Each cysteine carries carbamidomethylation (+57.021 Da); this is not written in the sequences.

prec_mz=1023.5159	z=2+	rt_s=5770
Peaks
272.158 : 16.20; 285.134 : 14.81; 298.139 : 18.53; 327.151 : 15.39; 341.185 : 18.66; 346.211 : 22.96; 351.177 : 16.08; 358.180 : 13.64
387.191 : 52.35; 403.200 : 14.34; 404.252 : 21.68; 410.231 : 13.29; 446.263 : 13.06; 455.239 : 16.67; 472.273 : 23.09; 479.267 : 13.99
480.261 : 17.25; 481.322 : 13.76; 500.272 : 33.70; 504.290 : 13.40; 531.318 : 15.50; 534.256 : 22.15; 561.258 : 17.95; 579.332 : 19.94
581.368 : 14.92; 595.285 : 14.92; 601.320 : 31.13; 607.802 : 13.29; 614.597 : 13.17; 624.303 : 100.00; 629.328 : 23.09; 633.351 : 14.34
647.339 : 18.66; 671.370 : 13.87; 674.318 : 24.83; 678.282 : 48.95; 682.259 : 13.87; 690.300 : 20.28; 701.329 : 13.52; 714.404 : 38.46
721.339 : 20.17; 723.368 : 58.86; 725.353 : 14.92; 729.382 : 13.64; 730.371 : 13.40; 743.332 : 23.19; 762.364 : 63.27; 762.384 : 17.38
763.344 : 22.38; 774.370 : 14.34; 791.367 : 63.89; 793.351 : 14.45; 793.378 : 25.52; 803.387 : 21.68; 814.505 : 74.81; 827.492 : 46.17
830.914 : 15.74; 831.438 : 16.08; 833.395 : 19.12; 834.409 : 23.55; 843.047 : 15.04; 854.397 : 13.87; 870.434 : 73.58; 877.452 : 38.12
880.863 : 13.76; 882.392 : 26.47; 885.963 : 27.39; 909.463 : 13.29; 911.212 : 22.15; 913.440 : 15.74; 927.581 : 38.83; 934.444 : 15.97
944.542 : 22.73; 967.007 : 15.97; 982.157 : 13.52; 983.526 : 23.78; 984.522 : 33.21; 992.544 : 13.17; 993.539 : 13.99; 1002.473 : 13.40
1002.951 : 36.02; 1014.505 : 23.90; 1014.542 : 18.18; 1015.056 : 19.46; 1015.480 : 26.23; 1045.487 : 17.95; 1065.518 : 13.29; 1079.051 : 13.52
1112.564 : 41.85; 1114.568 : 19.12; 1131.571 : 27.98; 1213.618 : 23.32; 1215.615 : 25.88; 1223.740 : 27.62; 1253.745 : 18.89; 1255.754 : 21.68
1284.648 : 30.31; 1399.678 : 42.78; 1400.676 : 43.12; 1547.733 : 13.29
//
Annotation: 346.211 is y3 +AQK, 624.303 is y5 +DY, 723.368 is y6 +V, 870.434 is y7 +F, 983.526 is y8 +L, 1112.564 is y9 +E, 1213.618 is y10 +T, 1284.648 is y11 +A, 1399.678 is y12 +D, 909.463 is y16(2+), 387.191 is b4, 500.272 is b5 +L, 647.339 is b6 +F, 762.364 is b7 +D, 833.395 is b8 +A, 934.444 is b9 +T, 298.139 is b3-H2O, 629.328 is b6-H2O, 1045.487 is b10-H2O, 1014.505 is prec-H2O(2+), 1400.676 is y12 M+1
Top candidate: LDSALFDATELFVDYAQK [near certain]
Mods: none | Elemental formula: C94H140N20O31 | Error: +8.7 ppm | Matched intensity: 31% | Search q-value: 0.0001

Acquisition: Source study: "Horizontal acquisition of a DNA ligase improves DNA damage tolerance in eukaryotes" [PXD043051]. Sample: Adineta vaga. The sample: material: whole animal soluble protein extract. Digestion: trypsin. Instrument of acquisition: timsTOF Pro.